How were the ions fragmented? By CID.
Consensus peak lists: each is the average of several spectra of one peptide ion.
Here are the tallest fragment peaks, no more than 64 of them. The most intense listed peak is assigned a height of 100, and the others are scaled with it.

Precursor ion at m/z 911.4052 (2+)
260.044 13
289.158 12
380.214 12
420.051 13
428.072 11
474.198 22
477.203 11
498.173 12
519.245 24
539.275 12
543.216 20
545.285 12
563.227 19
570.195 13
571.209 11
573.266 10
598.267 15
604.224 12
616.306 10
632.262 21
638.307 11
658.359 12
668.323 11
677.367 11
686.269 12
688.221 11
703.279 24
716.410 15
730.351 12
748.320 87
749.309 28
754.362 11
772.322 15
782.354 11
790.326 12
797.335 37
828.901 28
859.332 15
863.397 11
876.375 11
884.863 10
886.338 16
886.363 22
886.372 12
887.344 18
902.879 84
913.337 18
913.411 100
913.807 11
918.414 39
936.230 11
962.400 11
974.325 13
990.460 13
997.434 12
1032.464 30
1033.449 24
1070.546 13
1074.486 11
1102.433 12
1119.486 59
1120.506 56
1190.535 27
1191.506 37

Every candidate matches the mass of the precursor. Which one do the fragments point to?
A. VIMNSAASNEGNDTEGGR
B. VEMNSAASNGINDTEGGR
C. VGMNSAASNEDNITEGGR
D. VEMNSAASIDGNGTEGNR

B, namely VEMNSAASNGINDTEGGR. A count of matched b and y ions gives 6 for A, 12 for B, 4 for C and 8 for D.

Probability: 99%
Matched peaks: 289.158 (y3), 474.198 (b4), 519.245 (y5), 543.216 (b5-H2O), 632.262 (b6), 686.269 (b7-NH3), 748.320 (y7), 772.322 (b8-H2O), 790.326 (b8), 797.335 (y16++), 886.372 (b9-H2O), 887.344 (b9-NH3), 902.879 (precursor-NH3++), 918.414 (y9), 1032.464 (y10), 1074.486 (b11), 1102.433 (y11-NH3), 1119.486 (y11), 1120.506 (y11 isotope), 1190.535 (y12)